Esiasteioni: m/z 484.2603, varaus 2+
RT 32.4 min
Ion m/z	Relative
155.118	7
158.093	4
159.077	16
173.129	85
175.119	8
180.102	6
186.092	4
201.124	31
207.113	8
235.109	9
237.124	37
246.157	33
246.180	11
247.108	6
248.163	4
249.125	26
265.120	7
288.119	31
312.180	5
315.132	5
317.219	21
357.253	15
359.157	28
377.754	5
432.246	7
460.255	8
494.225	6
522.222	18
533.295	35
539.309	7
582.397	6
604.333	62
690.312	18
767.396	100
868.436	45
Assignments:
m/z 246.180: y2
m/z 317.219: y3
m/z 432.246: y4
m/z 533.295: y5
m/z 604.333: y6
m/z 767.396: y7
m/z 868.436: y8
m/z 201.124: b2
m/z 173.129: a2
m/z 207.113: internal YA-CO
m/z 235.109: internal YA
m/z 237.124: internal TY-CO
m/z 247.108: internal TY-H2O
m/z 265.120: internal TY
m/z 288.119: internal ATD
m/z 359.157: internal ATDA
Ranking: {"VTYATDAVK": "very high"}
Mods: none | Molecular formula: C43H70N10O15 | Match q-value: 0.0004 | Protein: acetylglutamate kinase (THAPSDRAFT_21978, B8BW88) | Precursor neutral mass: 966.506 Da

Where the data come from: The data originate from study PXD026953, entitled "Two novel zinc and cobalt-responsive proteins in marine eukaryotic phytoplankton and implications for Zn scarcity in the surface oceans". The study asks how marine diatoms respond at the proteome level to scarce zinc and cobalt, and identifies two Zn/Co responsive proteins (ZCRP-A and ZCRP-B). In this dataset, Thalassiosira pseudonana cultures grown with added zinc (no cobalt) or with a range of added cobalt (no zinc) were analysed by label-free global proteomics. Sample conditions: organism: Thalassiosira pseudonana; strain: CCMP1335; material: whole cells; treatment: cobalt added (no zinc); time: log phase; medium: EDTA-buffered trace metal seawater medium. The proteins were cleaved with trypsin. MS/MS acquired on Q Exactive.